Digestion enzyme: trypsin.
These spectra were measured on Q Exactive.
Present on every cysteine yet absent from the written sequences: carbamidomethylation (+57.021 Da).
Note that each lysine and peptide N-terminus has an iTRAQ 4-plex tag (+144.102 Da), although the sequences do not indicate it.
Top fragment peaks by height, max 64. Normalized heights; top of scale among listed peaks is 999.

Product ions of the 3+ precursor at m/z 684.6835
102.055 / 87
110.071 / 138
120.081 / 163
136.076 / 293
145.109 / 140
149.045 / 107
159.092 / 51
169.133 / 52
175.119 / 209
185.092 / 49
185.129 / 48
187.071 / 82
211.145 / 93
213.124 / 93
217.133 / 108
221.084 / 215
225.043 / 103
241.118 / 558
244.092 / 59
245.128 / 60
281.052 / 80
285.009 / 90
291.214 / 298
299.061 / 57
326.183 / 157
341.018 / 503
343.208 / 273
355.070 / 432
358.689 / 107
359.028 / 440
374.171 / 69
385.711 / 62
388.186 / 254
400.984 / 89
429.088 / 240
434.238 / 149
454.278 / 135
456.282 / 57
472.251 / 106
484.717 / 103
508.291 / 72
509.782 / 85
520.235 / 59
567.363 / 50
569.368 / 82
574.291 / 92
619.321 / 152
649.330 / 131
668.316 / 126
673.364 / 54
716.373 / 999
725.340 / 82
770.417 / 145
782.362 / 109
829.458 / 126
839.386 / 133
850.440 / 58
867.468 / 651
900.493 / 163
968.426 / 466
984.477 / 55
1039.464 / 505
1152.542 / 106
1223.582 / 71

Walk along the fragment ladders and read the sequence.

The precursor ion at m/z 684.6835 carries charge 3+, so its neutral mass is 2051.029 Da.

y ions in order from the C-terminus, measured from water plus a proton (19.018):
y1 175.119: +156.101 = R
y3 343.208: +168.089 = a gap that may be A + P (this step gives no order)
y4 472.251: +129.043 = E
y5 619.321: +147.070 = F
y6 716.373: +97.052 = P
y7 829.458: +113.085 = L/I
y8 900.493: +71.035 = A
What remains between the final y ion and the whole peptide (MH+)? 1151.54 = a gap that this step does not resolve

We read the b series from the N-terminus, starting from a proton (1.007):
b 508.291: +507.284 = a gap that this step does not resolve
b 668.316: +160.025 = C(+57.02)
b 725.340: +57.024 = G
b 782.362: +57.022 = G
b 839.386: +57.024 = G
b 968.426: +129.040 = E
b 1039.464: +71.038 = A
b 1152.542: +113.078 = L/I
b 1223.582: +71.040 = A

Together the steps give (507.284 Da)CGGGEALALPFE(168.089 Da)R, with each open stretch written as its mass. L is written for L/I.

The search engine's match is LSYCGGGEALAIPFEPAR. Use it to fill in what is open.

507.284 Da is (itraq4)-LSY, whose residues add up to 507.281.
168.089 Da is PA, whose residues add up to 168.090.
Peptide mass: 2051.027 Da (calculated).

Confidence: 99%
Labelled peaks: 102.055 -> immonium E, 120.081 -> immonium F, 136.076 -> immonium Y, 145.109 -> tag ion, 175.119 -> y1, 185.129 -> internal AL, 187.071 -> internal GE, 211.145 -> internal IP, 217.133 -> internal PF-CO, 244.092 -> internal GGE, 245.128 -> internal PF, 326.183 -> y3-NH3, 343.208 -> y3, 358.689 -> y6++, 374.171 -> internal PFE, 472.251 -> y4, 508.291 -> b3, 619.321 -> y5, 668.316 -> b4, 716.373 -> y6, 725.340 -> b5, 782.362 -> b6, 829.458 -> y7, 839.386 -> b7, 900.493 -> y8, 968.426 -> b8, 1039.464 -> b9, 1152.542 -> b10, 1223.582 -> b11